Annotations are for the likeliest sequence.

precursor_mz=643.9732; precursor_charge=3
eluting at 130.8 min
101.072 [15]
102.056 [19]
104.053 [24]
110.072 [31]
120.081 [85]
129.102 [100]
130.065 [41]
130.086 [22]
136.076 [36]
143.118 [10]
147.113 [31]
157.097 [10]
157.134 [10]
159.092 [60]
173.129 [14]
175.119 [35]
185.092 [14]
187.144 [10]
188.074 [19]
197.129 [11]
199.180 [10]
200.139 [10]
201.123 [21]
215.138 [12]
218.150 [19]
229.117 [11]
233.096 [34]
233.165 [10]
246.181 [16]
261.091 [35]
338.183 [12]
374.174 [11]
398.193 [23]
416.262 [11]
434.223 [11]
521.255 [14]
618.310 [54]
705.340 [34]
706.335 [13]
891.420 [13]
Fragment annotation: y1 +K = 147.113 | y2 +A = 218.150 | y4 +SE = 434.223 | y5 +S = 521.255 | y6 +P = 618.310 | y7 +S = 705.340 | y8 +W = 891.420 | b2 +ME = 261.091 | b3 +I = 374.174 | y1-H2O = 129.102 | y1-NH3 = 130.086 | y2-H2O = 200.139 | y2-NH3 = 201.123 | a2 = 233.096 | int. SP-CO = 157.097 | int. SP = 185.092 | imm(E) = 102.056 | imm(M) = 104.053 | imm(F) = 120.081 | imm(W) = 159.092
Candidate: MEIFKNEFWSPSSEAK 99%
Molecular formula: C88H128N20O27S
Precursor error: -0.0 ppm
Bond coverage: 9 of 15
Protein's organism: Homo sapiens

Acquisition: Sample species: Homo sapiens. Sample conditions: material: peripheral blood mononuclear cells; treatment: inflammatory stimulation plus dexamethasone; extract: cytoplasmic proteins. enzyme=trypsin. Frag. method: HCD.